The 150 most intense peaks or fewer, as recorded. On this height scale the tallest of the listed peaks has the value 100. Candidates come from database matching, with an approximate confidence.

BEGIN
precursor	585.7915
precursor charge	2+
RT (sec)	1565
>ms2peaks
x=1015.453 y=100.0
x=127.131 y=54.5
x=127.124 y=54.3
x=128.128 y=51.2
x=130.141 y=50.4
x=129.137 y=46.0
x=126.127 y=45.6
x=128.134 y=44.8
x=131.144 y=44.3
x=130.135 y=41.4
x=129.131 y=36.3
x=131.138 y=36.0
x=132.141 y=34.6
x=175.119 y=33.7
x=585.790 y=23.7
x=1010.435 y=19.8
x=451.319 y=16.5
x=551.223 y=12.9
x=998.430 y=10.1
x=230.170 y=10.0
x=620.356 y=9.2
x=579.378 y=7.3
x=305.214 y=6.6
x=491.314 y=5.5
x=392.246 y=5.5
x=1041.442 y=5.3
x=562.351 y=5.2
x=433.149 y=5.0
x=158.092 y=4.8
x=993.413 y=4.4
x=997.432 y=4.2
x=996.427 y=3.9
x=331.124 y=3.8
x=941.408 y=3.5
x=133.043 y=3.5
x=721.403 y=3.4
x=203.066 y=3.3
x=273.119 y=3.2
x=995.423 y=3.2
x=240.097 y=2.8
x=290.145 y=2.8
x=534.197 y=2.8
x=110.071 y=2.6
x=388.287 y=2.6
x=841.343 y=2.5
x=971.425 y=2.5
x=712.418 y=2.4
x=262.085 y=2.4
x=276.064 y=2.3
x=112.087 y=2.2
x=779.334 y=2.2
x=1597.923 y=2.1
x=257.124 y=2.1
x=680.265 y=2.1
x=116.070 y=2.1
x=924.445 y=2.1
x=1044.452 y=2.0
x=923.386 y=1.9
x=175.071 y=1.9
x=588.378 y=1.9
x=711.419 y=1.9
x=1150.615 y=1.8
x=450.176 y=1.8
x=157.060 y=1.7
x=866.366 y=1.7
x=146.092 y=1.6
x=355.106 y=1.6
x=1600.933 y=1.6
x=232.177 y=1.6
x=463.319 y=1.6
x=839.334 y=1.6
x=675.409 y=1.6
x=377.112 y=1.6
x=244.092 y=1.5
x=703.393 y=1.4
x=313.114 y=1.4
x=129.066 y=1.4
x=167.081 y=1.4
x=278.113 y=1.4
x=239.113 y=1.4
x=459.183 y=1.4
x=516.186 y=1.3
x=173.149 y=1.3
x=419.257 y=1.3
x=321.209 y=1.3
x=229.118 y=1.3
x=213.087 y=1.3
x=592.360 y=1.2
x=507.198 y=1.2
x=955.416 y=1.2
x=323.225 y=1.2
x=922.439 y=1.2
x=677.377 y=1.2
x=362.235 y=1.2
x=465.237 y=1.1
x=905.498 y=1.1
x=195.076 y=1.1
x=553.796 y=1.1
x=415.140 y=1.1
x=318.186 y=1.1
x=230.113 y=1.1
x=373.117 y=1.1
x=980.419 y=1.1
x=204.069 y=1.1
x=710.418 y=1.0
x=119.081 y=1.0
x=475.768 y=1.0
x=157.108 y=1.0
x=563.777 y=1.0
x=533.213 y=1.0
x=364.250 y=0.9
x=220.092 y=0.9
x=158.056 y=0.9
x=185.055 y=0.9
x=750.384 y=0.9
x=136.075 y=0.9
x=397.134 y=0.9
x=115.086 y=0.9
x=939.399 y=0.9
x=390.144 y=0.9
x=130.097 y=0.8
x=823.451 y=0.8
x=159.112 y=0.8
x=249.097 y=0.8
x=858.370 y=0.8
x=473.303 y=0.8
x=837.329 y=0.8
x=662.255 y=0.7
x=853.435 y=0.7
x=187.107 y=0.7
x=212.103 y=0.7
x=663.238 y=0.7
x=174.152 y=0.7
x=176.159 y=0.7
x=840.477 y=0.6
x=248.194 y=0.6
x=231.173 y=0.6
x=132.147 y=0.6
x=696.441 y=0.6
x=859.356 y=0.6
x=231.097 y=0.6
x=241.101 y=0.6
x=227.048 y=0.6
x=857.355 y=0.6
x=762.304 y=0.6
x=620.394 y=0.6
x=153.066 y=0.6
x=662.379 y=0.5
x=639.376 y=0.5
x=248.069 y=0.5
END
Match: [+304.2071]-SVETC[+57.0215]DR, 99%
Chemical formula: C40[13C]7H80N12[15N]2O18S
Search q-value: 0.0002
Precursor neutral mass: 1169.568 Da
Order not fixed by the main ion series: none
Fragment annotation: 127.131 [reporter] | 127.124 [reporter] | 128.128 [reporter] | 130.141 [reporter] | 129.137 [reporter] | 126.127 [reporter] | 128.134 [reporter] | 131.144 [reporter] | 130.135 [reporter] | 129.131 [reporter] | 131.138 [reporter] | 132.141 [reporter] | 175.119 [y1] | 585.790 [parent²⁺] | 551.223 [y4] | 620.356 [b3] | 305.214 [tag ion] | 491.314 [b2] | 392.246 [b1] | 433.149 [y3-NH3] | 158.092 [y1-NH3] | 133.043 [C(cam) immonium] | 721.403 [b4] | 273.119 [y2-NH3] | 290.145 [y2] | 534.197 [y4-NH3] | 112.087 [R-NH3 immonium] | 779.334 [y6] | 680.265 [y5] | 450.176 [y3] | 463.319 [a2] | 377.112 [internal TC[+57.0215]D] | 703.393 [b4-H2O] | 592.360 [a3] | 157.108 [y1-H2O] | 533.213 [y4-H2O] | 364.250 [a1] | 473.303 [b2-H2O] | 662.255 [y5-H2O] | 663.238 [y5-NH3] | 132.147 [reporter] | 762.304 [y6-NH3]

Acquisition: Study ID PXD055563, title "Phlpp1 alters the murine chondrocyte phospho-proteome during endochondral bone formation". The sample under study is from Mus musculus. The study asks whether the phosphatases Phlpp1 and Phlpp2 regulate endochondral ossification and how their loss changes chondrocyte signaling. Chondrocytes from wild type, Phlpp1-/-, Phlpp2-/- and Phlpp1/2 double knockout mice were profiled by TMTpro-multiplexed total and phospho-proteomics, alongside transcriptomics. Conditions of this sample: material: chondrocytes; extract: total protein (unenriched); fraction: 11. Digest: trypsin. The mass spectrometer was Orbitrap Fusion Lumos.